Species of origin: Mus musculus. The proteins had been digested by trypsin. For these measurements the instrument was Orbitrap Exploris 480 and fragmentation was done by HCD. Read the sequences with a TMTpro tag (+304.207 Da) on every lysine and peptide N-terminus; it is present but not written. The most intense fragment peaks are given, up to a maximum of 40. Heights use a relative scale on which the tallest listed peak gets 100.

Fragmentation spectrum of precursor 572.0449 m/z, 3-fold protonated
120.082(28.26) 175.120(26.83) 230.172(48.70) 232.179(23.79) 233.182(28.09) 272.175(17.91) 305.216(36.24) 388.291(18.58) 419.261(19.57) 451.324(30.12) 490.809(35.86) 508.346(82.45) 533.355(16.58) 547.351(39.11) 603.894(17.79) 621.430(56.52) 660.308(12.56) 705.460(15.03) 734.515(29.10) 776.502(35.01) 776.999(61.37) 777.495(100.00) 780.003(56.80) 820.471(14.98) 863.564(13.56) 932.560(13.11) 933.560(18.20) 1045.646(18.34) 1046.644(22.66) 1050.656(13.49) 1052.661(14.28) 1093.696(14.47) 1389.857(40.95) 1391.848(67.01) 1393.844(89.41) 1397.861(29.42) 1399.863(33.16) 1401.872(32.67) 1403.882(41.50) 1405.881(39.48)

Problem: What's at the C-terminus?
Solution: Lysine [K].

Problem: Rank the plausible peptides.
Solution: NKELIGK (confidence 0.90); NKEIIGK (confidence 0.10)

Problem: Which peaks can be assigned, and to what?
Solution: {"cleaved tag": 305.22, "b1": 419.26, "y1": 451.32, "b3++": 490.81, "y2": 508.35, "b4++": 547.35, "b5++": 603.89, "y3": 621.43, "y4": 734.52, "y5": 863.56, "b4": 1093.70}